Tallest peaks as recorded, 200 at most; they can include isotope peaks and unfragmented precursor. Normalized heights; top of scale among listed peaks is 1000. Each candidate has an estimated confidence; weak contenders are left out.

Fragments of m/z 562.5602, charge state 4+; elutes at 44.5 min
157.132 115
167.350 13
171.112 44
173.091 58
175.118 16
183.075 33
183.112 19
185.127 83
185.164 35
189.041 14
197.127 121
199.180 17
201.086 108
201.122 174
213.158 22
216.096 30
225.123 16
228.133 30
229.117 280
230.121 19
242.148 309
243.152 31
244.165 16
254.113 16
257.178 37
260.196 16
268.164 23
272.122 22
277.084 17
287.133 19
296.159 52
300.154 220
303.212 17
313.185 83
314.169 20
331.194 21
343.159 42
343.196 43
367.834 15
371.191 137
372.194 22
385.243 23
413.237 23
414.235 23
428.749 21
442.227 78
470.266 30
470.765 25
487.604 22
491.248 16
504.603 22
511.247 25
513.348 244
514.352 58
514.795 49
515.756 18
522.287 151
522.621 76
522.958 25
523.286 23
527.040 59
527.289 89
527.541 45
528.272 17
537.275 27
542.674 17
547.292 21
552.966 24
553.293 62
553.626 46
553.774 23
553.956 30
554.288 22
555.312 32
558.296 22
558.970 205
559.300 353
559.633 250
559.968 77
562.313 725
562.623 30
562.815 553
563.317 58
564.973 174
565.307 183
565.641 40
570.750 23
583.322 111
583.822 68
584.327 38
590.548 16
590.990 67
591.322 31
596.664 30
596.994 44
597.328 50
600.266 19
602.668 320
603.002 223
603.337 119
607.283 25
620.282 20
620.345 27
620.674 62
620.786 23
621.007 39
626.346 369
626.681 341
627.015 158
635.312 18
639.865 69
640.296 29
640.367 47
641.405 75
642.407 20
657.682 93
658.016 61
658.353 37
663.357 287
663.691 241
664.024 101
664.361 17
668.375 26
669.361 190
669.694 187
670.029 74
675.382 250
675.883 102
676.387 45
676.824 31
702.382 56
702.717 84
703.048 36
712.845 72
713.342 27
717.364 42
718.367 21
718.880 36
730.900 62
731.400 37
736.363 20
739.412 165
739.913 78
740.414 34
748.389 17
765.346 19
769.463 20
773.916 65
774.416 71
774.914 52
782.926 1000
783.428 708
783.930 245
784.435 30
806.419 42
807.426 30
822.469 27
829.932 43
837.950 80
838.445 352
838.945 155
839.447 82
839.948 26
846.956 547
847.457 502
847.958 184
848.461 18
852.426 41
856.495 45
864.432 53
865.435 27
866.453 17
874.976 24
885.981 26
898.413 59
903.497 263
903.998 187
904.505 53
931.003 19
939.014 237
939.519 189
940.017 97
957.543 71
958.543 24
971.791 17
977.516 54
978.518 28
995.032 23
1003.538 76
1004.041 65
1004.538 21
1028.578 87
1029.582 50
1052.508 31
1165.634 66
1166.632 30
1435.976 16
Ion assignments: 303.212 y2 | 513.348 y4 | 257.178 y4^2+ | 641.405 y5 | 769.463 y6 | 856.495 y7 | 428.749 y7^2+ | 957.543 y8 | 1028.578 y9 | 514.795 y9^2+ | 1165.634 y10 | 583.322 y10^2+ | 639.865 y11^2+ | 675.382 y12^2+ | 739.412 y13^2+ | 782.926 y14^2+ | 522.287 y14^3+ | 846.956 y15^2+ | 564.973 y15^3+ | 903.497 y16^2+ | 602.668 y16^3+ | 939.014 y17^2+ | 626.346 y17^3+ | 1003.538 y18^2+ | 669.361 y18^3+ | 702.382 y19^3+ | 527.040 y19^4+ | 242.148 b3 | 371.191 b4 | 442.227 b5 | 555.312 b6 | 470.266 y8-18^2+ | 730.900 y13-17^2+ | 773.916 y14-18^2+ | 774.416 y14-17^2+ | 837.950 y15-18^2+ | 838.445 y15-17^2+ | 995.032 y18-17^2+ | 343.196 a4 | 414.235 a5 | 558.296 parent-17^4+ | 157.132 internal AL-28 | 171.112 internal AV | 173.091 internal AT | 183.075 internal EA-18 | 185.127 internal AL | 201.086 internal EA | 201.122 internal VE-28 | 216.096 internal QS | 229.117 internal VE | 287.133 internal SQA | 296.159 internal EAL-18 | 300.154 internal AVE | 313.185 internal ALQ | 314.169 internal EAL | 413.237 internal VEAL | 230.121 internal VE isotope | 243.152 b3 isotope | 372.194 b4 isotope | 470.765 y8-18^2+ isotope | 514.352 y4 isotope | 522.621 y14^3+ isotope | 522.958 y14^3+ 2nd isotope | 527.289 y19^4+ isotope | 527.541 y19^4+ 2nd isotope | 565.307 y15^3+ isotope | 565.641 y15^3+ 2nd isotope | 583.822 y10^2+ isotope | 584.327 y10^2+ 2nd isotope | 603.002 y16^3+ isotope | 603.337 y16^3+ 2nd isotope | 626.681 y17^3+ isotope | 627.015 y17^3+ 2nd isotope | 640.367 y11^2+ isotope | 642.407 y5 isotope | 669.694 y18^3+ isotope | 670.029 y18^3+ 2nd isotope | 675.883 y12^2+ isotope | 676.387 y12^2+ 2nd isotope | 702.717 y19^3+ isotope | 703.048 y19^3+ 2nd isotope | 731.400 y13-17^2+ isotope | 739.913 y13^2+ isotope | 740.414 y13^2+ 2nd isotope | 774.914 y14-17^2+ isotope | 783.428 y14^2+ isotope | 783.930 y14^2+ 2nd isotope | 784.435 y14^2+ 3rd isotope | 838.945 y15-17^2+ isotope | 839.447 y15-17^2+ 2nd isotope | 839.948 y15-17^2+ 3rd isotope | 847.457 y15^2+ isotope | 847.958 y15^2+ 2nd isotope | 848.461 y15^2+ 3rd isotope | 903.998 y16^2+ isotope | 904.505 y16^2+ 2nd isotope | 939.519 y17^2+ isotope | 940.017 y17^2+ 2nd isotope | 958.543 y8 isotope | 1004.041 y18^2+ isotope | 1004.538 y18^2+ 2nd isotope | 1029.582 y9 isotope | 1166.632 y10 isotope
Ranking: {"AAVEALQSQALHATSQQPLRK": 0.99}
Modified residues: none; Molecular formula: C96H163N31O31; Explained intensity: 70%; Bonds covered: 17 of 20; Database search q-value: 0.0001; From protein: Septin-8 (SEPTIN8, Q92599); Neutral mass: 2246.212 Da

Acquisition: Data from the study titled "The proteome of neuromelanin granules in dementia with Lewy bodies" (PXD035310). Taxon: Homo sapiens. enzyme=trypsin. The peptide ions were fragmented by HCD; the mass spectrometer was Orbitrap Fusion Lumos.